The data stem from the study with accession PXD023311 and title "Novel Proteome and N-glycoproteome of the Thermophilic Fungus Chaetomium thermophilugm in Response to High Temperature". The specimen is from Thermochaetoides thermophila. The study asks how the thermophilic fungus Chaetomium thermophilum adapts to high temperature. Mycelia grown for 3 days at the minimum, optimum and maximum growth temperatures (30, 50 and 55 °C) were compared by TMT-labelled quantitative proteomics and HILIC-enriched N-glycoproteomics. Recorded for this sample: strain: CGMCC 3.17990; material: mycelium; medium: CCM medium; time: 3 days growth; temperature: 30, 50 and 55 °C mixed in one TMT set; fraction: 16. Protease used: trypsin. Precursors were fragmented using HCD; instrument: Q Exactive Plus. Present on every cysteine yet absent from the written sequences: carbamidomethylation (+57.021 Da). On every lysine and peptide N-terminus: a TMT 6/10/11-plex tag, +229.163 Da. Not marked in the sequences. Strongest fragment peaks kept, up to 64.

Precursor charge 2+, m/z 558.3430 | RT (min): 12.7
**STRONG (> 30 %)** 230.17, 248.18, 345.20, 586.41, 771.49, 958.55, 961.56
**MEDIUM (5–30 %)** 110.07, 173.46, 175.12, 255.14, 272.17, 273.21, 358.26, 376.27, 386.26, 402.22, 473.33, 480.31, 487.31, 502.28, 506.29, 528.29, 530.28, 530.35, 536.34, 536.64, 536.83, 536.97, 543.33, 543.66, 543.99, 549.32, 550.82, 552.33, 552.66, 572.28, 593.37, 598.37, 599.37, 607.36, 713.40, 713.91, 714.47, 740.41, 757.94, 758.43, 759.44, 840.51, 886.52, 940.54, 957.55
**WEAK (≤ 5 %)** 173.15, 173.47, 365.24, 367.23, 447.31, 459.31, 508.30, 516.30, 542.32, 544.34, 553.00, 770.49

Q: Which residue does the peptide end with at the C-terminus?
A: K, lysine.

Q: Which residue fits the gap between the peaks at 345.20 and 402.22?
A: Gap of 57.02 observed, consistent with residue mass 57.02 for glycine (G).

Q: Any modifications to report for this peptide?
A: Yes, record deamidation on N1.

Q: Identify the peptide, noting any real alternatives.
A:
- N(deam)GGAPLK (confidence 0.90)

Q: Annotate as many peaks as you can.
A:
230.17	intact tag
345.20	b1
358.26	y1-18
376.27	y1
402.22	b2
502.28	a4
530.28	b4
586.41	y3
714.47	y5
740.41	b6
771.49	y6

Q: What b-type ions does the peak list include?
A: b1, b2, b4 and b6.

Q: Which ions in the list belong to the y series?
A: y1, y3, y5 and y6.